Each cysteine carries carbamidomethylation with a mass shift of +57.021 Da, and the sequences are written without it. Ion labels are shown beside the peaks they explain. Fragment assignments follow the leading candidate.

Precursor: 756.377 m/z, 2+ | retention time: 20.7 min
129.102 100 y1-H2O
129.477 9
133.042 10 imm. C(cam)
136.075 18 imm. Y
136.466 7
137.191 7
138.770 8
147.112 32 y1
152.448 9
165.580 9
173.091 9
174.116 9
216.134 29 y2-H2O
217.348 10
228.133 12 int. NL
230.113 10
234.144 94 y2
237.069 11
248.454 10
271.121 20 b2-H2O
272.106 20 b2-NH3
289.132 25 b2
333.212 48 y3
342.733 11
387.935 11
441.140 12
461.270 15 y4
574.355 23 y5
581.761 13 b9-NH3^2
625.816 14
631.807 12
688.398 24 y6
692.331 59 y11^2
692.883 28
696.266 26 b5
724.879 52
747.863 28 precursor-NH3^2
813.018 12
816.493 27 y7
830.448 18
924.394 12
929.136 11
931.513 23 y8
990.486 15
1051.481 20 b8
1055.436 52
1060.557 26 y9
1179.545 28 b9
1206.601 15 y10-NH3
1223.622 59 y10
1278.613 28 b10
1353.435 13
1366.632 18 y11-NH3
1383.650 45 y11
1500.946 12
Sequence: KCYEDKNLQVSK
Match confidence: secure, 99%
Modified residues: only the fixed ones
Molecular formula: C64H106N18O22S
Calculated monoisotopic mass: 1510.7450 Da
Explained intensity: 69%
Bond coverage: 11 of 11
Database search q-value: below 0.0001
Source protein: Candidate bifunctional family GT51 beta-glycosyltransferase/PBP transpeptidase (Candidate murein polymerase) Glycosyltransferase family 51 (Fjoh_0889, A5FLJ8)
Organism: Flavobacterium johnsoniae
Measured neutral mass: 1510.739 Da
Order taken from the database: none

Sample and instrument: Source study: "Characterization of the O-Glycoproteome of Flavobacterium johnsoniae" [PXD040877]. Organism(s): Flavobacterium johnsoniae UW101. Recorded for this sample: strain: UW101; extract: SDS-PAGE gel bands, trypsin digest. Proteins were digested with trypsin. Instrument used: Orbitrap Fusion Lumos.